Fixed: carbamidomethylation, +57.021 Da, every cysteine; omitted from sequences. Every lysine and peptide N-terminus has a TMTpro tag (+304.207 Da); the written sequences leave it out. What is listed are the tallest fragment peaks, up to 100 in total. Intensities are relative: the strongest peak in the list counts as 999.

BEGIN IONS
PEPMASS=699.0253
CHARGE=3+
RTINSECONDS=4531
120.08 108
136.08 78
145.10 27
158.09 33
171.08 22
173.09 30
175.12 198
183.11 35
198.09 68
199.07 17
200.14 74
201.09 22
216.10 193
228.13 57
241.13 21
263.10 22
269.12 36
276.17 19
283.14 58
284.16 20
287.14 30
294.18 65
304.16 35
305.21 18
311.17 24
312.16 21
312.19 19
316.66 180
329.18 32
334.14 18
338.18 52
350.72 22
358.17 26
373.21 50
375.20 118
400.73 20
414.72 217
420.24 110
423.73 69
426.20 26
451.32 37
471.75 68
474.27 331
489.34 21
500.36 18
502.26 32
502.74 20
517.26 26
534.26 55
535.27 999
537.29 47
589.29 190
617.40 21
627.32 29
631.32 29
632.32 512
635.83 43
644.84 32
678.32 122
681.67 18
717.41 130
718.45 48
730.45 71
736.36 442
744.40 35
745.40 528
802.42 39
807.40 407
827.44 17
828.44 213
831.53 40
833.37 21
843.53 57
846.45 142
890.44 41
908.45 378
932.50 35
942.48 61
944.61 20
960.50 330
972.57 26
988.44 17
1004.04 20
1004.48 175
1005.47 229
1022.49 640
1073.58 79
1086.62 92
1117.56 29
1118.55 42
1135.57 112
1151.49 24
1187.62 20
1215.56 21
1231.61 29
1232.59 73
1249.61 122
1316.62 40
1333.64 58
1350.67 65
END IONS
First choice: DDPLTNLNTAFDVAER
Estimated confidence: 99%
Elemental formula: C84[13C]7H144N22[15N]2O32; Calculated monoisotopic mass: 2094.0554 Da; Precursor error: -0.6 ppm; Bond coverage: 15 of 15; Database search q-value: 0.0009; Source protein: Alpha-actinin-1 (Actn1, Q7TPR4); Protein's organism: Mus musculus; Residues whose order the peaks leave open: none
Peak annotations:
imm F: 120.08
int. TA-CO: 145.10
y1-NH3: 158.09
int. TA: 173.09
y1: 175.12
int. TN-H2O: 198.09
int. NL-CO: 200.14
int. AE: 201.09
int. TN: 216.10
int. NL: 228.13
int. FD: 263.10
y2-NH3: 287.14
int. PLT-H2O: 294.18
y2: 304.16
whole tag: 305.21
int. LTN-H2O: 311.17
int. PLT: 312.19
int. LTN: 329.18
int. AFD: 334.14
y3-NH3: 358.17
y3: 375.20
b1: 420.24
y4: 474.27
y9-H2O^2: 502.74
b2-H2O: 517.26
b2: 535.27
y5: 589.29
b3: 632.32
a4: 717.41
y6: 736.36
b4: 745.40
y7: 807.40
b5-H2O: 828.44
b5: 846.45
y8-H2O: 890.44
y8: 908.45
a6: 932.50
b6-H2O: 942.48
b6: 960.50
y9-H2O: 1004.48
y9-NH3: 1005.47
y9: 1022.49
b7: 1073.58
y10-H2O: 1117.56
y10-NH3: 1118.55
y10: 1135.57
b8: 1187.62
y11-H2O: 1231.61
y11-NH3: 1232.59
y11: 1249.61
y12-NH3: 1333.64
y12: 1350.67

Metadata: Sample source (organism): Mus musculus. Conditions of this sample: extract: streptavidin-enriched biotinylated proteins; fraction: fraction 4. Proteins were proteolysed with trypsin. Fragmented using HCD.